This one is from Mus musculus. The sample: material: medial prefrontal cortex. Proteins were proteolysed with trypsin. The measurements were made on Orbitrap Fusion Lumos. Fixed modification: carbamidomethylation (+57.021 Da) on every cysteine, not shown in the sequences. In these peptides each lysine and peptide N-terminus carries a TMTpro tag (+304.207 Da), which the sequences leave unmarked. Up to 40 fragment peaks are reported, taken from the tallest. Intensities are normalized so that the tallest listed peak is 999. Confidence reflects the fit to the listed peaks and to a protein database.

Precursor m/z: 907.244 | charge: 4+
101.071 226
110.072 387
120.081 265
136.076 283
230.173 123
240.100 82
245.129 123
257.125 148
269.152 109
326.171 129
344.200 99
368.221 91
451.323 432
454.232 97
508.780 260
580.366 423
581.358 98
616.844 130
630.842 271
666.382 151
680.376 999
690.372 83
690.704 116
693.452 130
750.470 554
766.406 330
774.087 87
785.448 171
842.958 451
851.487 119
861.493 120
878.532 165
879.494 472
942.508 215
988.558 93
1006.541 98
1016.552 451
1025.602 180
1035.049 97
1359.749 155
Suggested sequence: EFANIHPFVPLDQAQGYQQLFQGLEK
Reliability: 0.99
Modifications: only the fixed ones | Theoretical neutral mass: 3624.9226 Da | Intensity explained: 85% | Bonds covered: 16 of 25 | Measured neutral mass: 3624.947 Da
Labelled peaks:
- Imm-Q, 101.071
- Imm-H, 110.072
- Imm-F, 120.081
- Imm-Y, 136.076
- internal-PF, 245.129
- internal-QQ, 257.125
- internal-PLD, 326.171
- internal-PFV, 344.200
- y1+, 451.323
- internal-PLDQ, 454.232
- b6++, 508.780
- y2+, 580.366
- b8++, 630.842
- b9++, 680.376
- y3+, 693.452
- y4+, 750.470
- b4+, 766.406
- b11++, 785.448
- b12++, 842.958
- y5+, 878.532
- b5+, 879.494
- b14++, 942.508
- a6+, 988.558
- b15++, 1006.541
- b6+, 1016.552
- y6+, 1025.602
- b16++, 1035.049
- b9+, 1359.749